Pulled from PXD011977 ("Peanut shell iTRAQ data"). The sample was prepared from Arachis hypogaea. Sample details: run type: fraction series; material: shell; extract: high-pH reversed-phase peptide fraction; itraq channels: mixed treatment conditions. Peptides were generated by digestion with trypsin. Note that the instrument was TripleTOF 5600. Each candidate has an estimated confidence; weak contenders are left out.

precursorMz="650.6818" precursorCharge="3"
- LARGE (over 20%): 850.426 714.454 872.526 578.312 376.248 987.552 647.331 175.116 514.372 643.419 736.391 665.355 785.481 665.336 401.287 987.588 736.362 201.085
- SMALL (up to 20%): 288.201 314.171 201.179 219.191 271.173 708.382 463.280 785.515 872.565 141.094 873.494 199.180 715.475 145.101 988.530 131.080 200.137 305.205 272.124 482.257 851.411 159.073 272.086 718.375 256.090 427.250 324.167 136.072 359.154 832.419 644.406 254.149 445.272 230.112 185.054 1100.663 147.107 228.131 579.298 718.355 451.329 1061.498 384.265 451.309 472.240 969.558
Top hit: (itraq8)-ASDSANLDSAAELLIR
Est. probability: 99%
Molecular formula: C75[13C]7H140N23[15N]O30
Precursor mass error: -7.0 ppm
Bond coverage: 15 of 15
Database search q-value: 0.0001
Residues whose order the peaks leave open: none
Fragment matches: y1 = 175.116, y2 = 288.201, y3 = 401.287, y4 = 514.372, y5 = 643.419, y6 = 714.454, y7 = 785.481, y8 = 872.526, y9 = 987.552, b1 = 376.248, b2 = 463.280, b3 = 578.312, b4 = 665.336, b5 = 736.391, b6 = 850.426, y2-17 = 271.173, y3-17 = 384.265, b2-18 = 445.272, b4-18 = 647.331, b5-18 = 718.375, b6-18 = 832.419, b8-17 = 1061.498, a5 = 708.382, internal SAA = 230.112, internal AAE = 272.124, internal AEL = 314.171, internal SAAE = 359.154